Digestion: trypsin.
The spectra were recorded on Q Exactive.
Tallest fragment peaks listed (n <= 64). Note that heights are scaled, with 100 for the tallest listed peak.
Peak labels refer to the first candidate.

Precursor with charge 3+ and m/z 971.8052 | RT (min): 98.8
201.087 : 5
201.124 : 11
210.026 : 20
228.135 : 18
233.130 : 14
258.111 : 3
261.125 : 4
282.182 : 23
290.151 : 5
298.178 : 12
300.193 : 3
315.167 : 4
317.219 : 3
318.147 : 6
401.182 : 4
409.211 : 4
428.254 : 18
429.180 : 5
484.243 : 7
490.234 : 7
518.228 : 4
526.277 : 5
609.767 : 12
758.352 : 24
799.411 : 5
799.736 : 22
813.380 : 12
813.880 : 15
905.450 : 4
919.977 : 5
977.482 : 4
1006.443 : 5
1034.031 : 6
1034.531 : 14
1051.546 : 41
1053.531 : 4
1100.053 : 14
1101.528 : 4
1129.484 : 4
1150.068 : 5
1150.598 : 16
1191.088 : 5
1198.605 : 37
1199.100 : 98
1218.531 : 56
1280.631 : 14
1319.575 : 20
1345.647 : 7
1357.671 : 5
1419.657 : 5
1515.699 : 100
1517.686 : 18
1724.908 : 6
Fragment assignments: b2 = 201.087, b3 = 258.111, internal-PVT = 298.178, internal-GPY = 318.147, y4 = 484.243, a5 = 490.234, b5 = 518.228, y10^2 = 526.277, y17^2 = 919.977, y18^2 = 977.482, y19^2 = 1034.031, y10-17 = 1034.531, y10 = 1051.546, y21^2 = 1150.068, y11 = 1150.598, y22^2 = 1198.605, y22^2 M+1 = 1199.100, y16 = 1724.908
Assignment: AEGPYPTMIDNPEGYKVPVTQAASYSK
Probability correct: 0.90
Also possible: -
Elemental formula: C130H197N31O43S
Theoretical neutral mass: 2912.3902 Da
Mass error: +1.2 ppm
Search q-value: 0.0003
Order taken from the database: A1-E2, P4-Y5, T7-M8, P12-K16, P18-A23, S24-K27
Another precursor seems to contribute: LSVQPVTPDEWQEVC(cam)R (2+), giving b2 = 201.124, b3 = 300.193, b4 = 428.254, y7 = 1006.443, y9 = 1218.531, y10 = 1319.575, y12 = 1515.699